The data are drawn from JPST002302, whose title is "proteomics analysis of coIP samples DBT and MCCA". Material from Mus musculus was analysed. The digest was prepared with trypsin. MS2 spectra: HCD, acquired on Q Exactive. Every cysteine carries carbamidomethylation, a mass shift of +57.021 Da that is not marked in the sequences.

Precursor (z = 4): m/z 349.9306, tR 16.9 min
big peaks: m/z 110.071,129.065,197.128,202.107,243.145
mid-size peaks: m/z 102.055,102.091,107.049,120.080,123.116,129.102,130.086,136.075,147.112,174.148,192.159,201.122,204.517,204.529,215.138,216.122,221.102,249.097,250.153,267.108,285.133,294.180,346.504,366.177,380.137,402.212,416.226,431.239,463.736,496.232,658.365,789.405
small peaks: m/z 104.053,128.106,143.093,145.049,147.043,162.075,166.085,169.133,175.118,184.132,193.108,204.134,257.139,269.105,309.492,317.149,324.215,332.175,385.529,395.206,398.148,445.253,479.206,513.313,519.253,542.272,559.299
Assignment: EIVEHMVQHFK
Estimated confidence: 0.99
Modified residues: none
Bond coverage: 8 of 10
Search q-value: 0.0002
Identified fragments: 147.112 is y1 | 294.180 is y2 | 431.239 is y3 | 216.122 is y3(2+) | 559.299 is y4 | 658.365 is y5 | 789.405 is y6 | 395.206 is y6(2+) | 463.736 is y7(2+) | 309.492 is y7(3+) | 385.529 is y9(3+) | 129.102 is y1-18 | 130.086 is y1-17 | 542.272 is y4-17 | 519.253 is y8-18(2+) | 102.055 is a1 | 215.138 is a2 | 366.177 is int. VEH | 380.137 is int. EHM-18 | 398.148 is int. EHM | 496.232 is int. HMVQ | 104.053 is imm M | 110.071 is imm H | 120.080 is imm F